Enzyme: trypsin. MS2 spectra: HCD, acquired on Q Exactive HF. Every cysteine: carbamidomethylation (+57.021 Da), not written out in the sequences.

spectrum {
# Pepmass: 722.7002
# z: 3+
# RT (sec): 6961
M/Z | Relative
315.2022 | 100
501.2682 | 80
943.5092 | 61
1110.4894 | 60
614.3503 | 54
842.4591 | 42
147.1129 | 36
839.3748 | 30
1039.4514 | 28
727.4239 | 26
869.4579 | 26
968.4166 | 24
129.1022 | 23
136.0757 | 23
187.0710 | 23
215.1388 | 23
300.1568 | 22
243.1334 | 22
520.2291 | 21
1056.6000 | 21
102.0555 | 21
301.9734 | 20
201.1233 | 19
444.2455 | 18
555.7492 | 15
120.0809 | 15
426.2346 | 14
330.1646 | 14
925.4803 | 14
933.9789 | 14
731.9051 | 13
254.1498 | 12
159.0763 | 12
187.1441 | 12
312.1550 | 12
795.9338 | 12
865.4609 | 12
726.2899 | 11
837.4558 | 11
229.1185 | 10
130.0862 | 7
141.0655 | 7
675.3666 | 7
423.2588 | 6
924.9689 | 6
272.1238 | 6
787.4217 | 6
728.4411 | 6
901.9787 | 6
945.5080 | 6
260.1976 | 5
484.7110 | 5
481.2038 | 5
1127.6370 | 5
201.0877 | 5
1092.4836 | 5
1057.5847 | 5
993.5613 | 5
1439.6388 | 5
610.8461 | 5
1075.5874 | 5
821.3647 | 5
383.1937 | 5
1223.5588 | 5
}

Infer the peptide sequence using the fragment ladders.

Precursor (3+) at m/z 722.7002: neutral mass 2165.079 Da.

The y series goes from the C-terminus, and its starting value is water plus a proton (19.018):
y1 147.1129: +128.0951 = K
y3 315.2022: +168.0893 = a gap that may be A + P (this step gives no order)
y4 444.2455: +129.0433 = E
y5 501.2682: +57.0227 = G
y6 614.3503: +113.0821 = L/I
y8 842.4591: +228.1088 = a gap that may be D + L/I, or E + V, or M + P (this step gives no order)
y9 943.5092: +101.0501 = T
y10 1056.6000: +113.0908 = L/I
y11 1127.6370: +71.0370 = A
MH+ exceeds the last y ion by 1038.45, corresponding to an open gap

b series, read from the N-terminus, starting from a proton (1.007):
b? 481.2038: +480.1965 = an open gap
b? 726.2899: +245.0861 = a gap that may be M + N (this step gives no order)
b? 839.3748: +113.0849 = L/I
b? 968.4166: +129.0418 = E
b? 1039.4514: +71.0348 = A
b? 1110.4894: +71.0380 = A
b? 1223.5588: +113.0694 = L/I
b? 1439.6388: +216.0800 = a gap that may be D + T, or E + S (this step gives no order)

From b 1439.6388, y 842.4591 and the neutral mass: 115.00 = D
From b 1439.6388, y 614.3503 and the neutral mass: 113.10 = L/I

That gives [gap 480.1965][gap 245.0861]LEAALTDLLGE[gap 168.0893]K; these steps do not settle the rest. Each L may be isoleucine.

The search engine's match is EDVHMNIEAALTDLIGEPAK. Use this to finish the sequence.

EDVH accounts for the 480.1965 gap (calc. 480.197).
MN accounts for the 245.0861 gap (calc. 245.083).
PA accounts for the 168.0893 gap (calc. 168.090).
Whole peptide: calculated 2165.067 Da, measured 2165.079.

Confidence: very high, 99%
Peak labels:
147.11: y1
315.20: y3
444.25: y4
501.27: y5
614.35: y6
842.46: y8
943.51: y9
1056.60: y10
1127.64: y11
481.20: b4
726.29: b6
839.37: b7
968.42: b8
484.71: b8++
1039.45: b9
520.23: b9++
1110.49: b10
555.75: b10++
1223.56: b11
1439.64: b13
129.10: y1-H2O
130.09: y1-NH3
201.12: y2-NH3
426.23: y4-H2O
821.36: b7-H2O
1092.48: b10-H2O
102.06: a1
159.08: internal-GE-CO
187.07: internal-GE
187.14: internal-LT-CO
201.09: internal-EA
215.14: internal-LT
229.12: internal-DL
243.13: internal-IE
272.12: internal-EAA
300.16: internal-IGE
312.16: internal-LTD-H2O
330.16: internal-LTD